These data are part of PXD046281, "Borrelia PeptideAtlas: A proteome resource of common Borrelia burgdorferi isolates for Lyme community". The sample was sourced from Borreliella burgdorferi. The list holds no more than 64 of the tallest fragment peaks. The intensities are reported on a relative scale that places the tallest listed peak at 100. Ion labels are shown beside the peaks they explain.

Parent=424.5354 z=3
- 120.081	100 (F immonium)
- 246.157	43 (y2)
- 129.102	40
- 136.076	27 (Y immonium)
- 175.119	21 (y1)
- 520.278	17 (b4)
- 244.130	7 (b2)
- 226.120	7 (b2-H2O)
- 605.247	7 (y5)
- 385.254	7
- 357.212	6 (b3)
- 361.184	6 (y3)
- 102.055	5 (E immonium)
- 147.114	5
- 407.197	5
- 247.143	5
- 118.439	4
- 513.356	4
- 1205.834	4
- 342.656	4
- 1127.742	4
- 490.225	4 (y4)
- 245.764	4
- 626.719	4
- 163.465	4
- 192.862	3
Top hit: KDIYFN[Deamidated]EDAR, very strong
Modifications: deamidation on N6 | Formula: C56H82N14O20 | Theoretical neutral mass: 1270.5830 Da | Precursor mass error: +1.1 ppm | Measured neutral mass: 1270.584 Da | Residues whose order the peaks leave open: K1-D2